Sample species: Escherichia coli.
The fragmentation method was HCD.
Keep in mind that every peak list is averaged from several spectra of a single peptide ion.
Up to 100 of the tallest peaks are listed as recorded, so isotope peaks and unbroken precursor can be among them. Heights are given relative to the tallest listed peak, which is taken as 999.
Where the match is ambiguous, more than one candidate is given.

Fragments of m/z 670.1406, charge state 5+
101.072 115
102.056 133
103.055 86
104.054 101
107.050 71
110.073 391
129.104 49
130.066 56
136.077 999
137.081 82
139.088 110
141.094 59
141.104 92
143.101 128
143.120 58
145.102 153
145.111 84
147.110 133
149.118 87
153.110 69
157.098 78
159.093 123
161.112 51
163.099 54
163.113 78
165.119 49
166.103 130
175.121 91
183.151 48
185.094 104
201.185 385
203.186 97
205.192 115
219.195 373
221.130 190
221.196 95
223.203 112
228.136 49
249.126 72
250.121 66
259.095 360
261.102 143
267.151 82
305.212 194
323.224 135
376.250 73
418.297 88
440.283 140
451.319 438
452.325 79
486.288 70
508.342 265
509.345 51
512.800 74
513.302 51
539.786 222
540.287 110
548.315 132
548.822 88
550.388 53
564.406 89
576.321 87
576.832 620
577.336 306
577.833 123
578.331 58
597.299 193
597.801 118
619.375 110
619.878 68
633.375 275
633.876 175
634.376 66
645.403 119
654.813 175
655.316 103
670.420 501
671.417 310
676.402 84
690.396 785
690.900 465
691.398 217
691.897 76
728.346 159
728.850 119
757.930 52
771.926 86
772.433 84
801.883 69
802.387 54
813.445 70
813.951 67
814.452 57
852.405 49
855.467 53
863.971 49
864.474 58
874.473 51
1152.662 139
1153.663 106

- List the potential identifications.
  [+304.2054]-FRPYVGAGINYTTFFDN[+0.9840]GFNDHGK[+304.2054]
Posterior probability: 0.99

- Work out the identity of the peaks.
  110.073: immonium H; 129.104: internal-VG-CO; 136.077: immonium Y; 137.081: immonium Y iso1; 157.098: internal-VG; 221.130: internal-TF-CO; 228.136: internal-IN; 249.126: internal-TF; 305.212: whole tag; 451.319: y1; 452.325: y1 iso1; 508.342: y2; 509.345: y2 iso1; 512.800: b6++; 513.302: b6++ iso1; 539.786: y7++; 540.287: y7++ iso1; 548.315: b7++; 548.822: b7++ iso1; 576.832: b8++; 577.336: b8++ iso1; 577.833: b8++ iso2; 578.331: b8++ iso3; 597.299: y8++; 597.801: y8++ iso1; 633.375: b9++; 633.876: b9++ iso1; 634.376: b9++ iso2; 645.403: y3; 654.813: y9++; 655.316: y9++ iso1; 690.396: b10++; 690.900: b10++ iso1; 691.398: b10++ iso2; 691.897: b10++ iso3; 728.346: y10++; 728.850: y10++ iso1; 771.926: b11++; 772.433: b11++ iso1; 801.883: y11++; 802.387: y11++ iso1; 813.445: b12-H2O++; 813.951: b12-H2O++ iso1; 814.452: b12-H2O++ iso2; 852.405: y12++; 863.971: b13-H2O++; 864.474: b13-H2O++ iso1; 874.473: y5; 1152.662: b8; 1153.663: b8 iso1